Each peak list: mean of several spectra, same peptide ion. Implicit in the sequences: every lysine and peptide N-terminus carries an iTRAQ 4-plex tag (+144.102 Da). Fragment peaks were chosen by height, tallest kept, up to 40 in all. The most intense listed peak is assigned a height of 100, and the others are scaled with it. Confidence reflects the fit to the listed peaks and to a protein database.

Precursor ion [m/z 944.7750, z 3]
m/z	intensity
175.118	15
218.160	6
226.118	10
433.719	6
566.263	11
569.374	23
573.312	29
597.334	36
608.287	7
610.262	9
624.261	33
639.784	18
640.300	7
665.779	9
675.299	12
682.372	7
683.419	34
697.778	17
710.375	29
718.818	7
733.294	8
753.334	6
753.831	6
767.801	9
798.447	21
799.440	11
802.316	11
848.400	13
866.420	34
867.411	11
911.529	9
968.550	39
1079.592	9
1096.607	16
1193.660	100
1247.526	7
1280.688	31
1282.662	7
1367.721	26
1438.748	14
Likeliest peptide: TQAQHSS[+79.9663]PGEM[+15.9949]ASSPQGLDNPALLR (prob. 65%) or TQAQHS[+79.9663]SPGEM[+15.9949]ASSPQGLDNPALLR (prob. 35%)
Source protein: Protein DDI1 homolog 2 (Ddi2, A2ADY9)
Location: 115-139
Peak labels for the leading candidate: 1193.660 is y11 | 968.550 is y9 | 597.334 is y11++ | 866.420 is b7-H3PO4 | 683.419 is y6 | 624.261 is b10++ | 1280.688 is y12 | 573.312 is b4 | 710.375 is b5 | 1367.721 is y13 | 569.374 is y5 | 798.447 is y7 | 697.778 is b11++ | 1096.607 is y10 | 175.118 is y1 | 1438.748 is y14 | 867.411 is b7-H3PO4 13C | 799.440 is y7 13C | 226.118 is int PQ | 1079.592 is y10-NH3 | 767.801 is b13-H2O++ | 911.529 is y8 | 733.294 is b12++ | 1247.526 is b10 | 682.372 is a5 | 218.160 is a1 | 433.719 is b7-H3PO4++

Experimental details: The biological source of the sample is Mus musculus. Fragmentation technique: HCD.